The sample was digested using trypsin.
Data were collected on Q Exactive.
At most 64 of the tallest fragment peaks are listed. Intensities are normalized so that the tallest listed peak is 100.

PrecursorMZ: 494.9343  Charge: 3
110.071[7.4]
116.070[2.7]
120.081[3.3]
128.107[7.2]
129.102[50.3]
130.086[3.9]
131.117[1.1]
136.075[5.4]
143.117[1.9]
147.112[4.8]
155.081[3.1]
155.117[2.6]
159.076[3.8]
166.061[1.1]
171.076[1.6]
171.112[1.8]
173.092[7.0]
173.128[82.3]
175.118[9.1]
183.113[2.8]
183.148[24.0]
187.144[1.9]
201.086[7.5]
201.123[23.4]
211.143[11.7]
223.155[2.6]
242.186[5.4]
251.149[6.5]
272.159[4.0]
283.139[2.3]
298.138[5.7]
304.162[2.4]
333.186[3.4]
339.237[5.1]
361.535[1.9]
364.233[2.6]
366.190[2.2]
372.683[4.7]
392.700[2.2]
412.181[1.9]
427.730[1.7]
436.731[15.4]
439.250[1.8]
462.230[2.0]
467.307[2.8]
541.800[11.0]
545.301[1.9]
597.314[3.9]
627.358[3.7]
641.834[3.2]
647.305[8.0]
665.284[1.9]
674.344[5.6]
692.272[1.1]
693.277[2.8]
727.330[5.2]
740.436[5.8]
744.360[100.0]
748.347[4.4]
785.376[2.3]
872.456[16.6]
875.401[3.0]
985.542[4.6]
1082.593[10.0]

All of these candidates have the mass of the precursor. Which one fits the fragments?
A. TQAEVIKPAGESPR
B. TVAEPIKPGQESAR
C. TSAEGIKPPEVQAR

B, that is, TVAEPIKPGQESAR. b and y ions matched: 2 for A, 14 for B and 1 for C.

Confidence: 99%
Assigned peaks: 175.12 (y1); 333.19 (y3); 462.23 (y4); 647.31 (y6); 744.36 (y7); 372.68 (y7²⁺); 872.46 (y8); 436.73 (y8²⁺); 985.54 (y9); 1082.59 (y10); 541.80 (y10²⁺); 641.83 (y12²⁺); 201.12 (b2); 272.16 (b3); 727.33 (y7-NH3); 427.73 (y8-H2O²⁺); 597.31 (y11-H2O²⁺); 183.11 (b2-H2O); 173.13 (a2); 143.12 (int VA-CO); 155.08 (int PG); 159.08 (int SA); 171.11 (int VA); 173.09 (int AE-CO); 183.15 (int PI-CO); 201.09 (int AE); 211.14 (int PI); 242.19 (int IK); 283.14 (int PGQ); 298.14 (int AEP); 339.24 (int PIK); 412.18 (int PGQE)